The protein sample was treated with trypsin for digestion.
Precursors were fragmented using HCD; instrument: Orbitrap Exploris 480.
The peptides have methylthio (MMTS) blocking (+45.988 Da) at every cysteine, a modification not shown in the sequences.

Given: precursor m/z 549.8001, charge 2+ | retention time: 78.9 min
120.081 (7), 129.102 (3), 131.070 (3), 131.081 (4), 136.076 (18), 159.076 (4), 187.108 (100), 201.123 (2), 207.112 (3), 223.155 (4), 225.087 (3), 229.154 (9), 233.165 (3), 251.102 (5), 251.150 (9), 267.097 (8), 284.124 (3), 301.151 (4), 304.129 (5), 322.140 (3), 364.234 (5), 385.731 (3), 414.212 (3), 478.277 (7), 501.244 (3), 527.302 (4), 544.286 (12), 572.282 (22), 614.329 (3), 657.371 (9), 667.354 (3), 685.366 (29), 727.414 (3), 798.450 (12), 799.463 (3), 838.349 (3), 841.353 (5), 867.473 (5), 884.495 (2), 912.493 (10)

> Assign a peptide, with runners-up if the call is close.
#1 ASYLHLINPA (near certain)

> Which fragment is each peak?
ion	m/z
a2	131.08
imm. Y	136.08
b2	159.08
y2	187.11
internal LH-CO	223.16
internal SY	251.10
internal LH	251.15
y3-NH3	284.12
y3	301.15
b3-H2O	304.13
b3	322.14
internal LHL	364.23
internal YLH	414.21
internal HLIN	478.28
internal SYLH	501.24
a5	544.29
b5	572.28
a6	657.37
b6-H2O	667.35
b6	685.37
b7	798.45
a8	884.50
b8	912.49

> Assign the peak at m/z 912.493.
m/z 912.493 is assigned as b8, that is, the first 8 residues (ASYLHLIN), charge 1+.

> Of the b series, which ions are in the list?
b2, b3, b5, b6, b7 and b8.

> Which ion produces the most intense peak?
m/z 187.108: y2, the last 2 residues (PA), charge 1+.

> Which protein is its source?
Uncharacterized protein (AXG93_461s1220, A0A176VF96), residues 194 to 203; the same sequence is also encoded elsewhere (other genes: 1).